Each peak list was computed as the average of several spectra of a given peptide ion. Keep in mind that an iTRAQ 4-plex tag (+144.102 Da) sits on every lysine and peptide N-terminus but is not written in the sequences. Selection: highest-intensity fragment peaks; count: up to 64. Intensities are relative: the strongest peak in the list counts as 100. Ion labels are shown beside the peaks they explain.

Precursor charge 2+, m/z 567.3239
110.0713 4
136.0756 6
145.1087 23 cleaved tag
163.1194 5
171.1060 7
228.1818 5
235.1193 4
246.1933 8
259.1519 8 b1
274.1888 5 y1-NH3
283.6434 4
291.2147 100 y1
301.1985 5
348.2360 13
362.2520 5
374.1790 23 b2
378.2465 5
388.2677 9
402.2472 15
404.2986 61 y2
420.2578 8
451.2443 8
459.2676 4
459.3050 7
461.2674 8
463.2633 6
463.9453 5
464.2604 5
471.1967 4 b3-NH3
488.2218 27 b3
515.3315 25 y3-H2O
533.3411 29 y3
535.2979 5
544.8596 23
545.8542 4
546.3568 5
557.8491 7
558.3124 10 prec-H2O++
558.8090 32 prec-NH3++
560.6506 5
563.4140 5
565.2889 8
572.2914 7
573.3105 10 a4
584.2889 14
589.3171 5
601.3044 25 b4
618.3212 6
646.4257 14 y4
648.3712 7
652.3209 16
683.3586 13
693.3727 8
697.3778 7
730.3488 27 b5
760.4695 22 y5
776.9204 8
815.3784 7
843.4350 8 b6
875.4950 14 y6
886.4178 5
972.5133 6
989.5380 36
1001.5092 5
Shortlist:
1) NDNIEIK - 0.99
PTMs: only the fixed ones
Calculated mass: 1132.6332 Da
Explained intensity: 57%
Residues whose order the peaks leave open: none

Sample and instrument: The sample was taken from Plasmodium falciparum. Tandem mass spectra were obtained by HCD.